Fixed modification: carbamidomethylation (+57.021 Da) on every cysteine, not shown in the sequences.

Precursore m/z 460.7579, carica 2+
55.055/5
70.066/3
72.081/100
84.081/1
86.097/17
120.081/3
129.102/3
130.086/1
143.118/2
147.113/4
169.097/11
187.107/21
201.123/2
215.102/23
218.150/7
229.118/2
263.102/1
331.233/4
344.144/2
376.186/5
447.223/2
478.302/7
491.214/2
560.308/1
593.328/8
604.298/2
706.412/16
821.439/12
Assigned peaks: 72.08 = V immonium; 215.10 = b2; 187.11 = a2; 86.10 = L/I immonium; 706.41 = y6; 821.44 = y7; 593.33 = y5; 218.15 = y2; 478.30 = y4; 376.19 = internal LDF; 147.11 = y1; 331.23 = y3; 129.10 = y1-H2O; 120.08 = F immonium; 491.21 = internal DLDF; 344.14 = internal DLD; 447.22 = internal DFLA; 229.12 = internal DL; 201.12 = y2-NH3; 84.08 = K-NH3 immonium; 130.09 = y1-NH3; 263.10 = internal DF
Possible identities:
1. VDLDFLAK | almost certain, 99%
Modifications: none
Elemental formula: C43H69N9O13
Precursor mass error: -0.3 ppm
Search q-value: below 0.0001
Observed mass: 919.501 Da

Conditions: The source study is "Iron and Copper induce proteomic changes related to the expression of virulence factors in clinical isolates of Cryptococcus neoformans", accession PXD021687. The sample is from Cryptococcus neoformans VNI. The protease used was trypsin. The measurements were made on Q Exactive HF.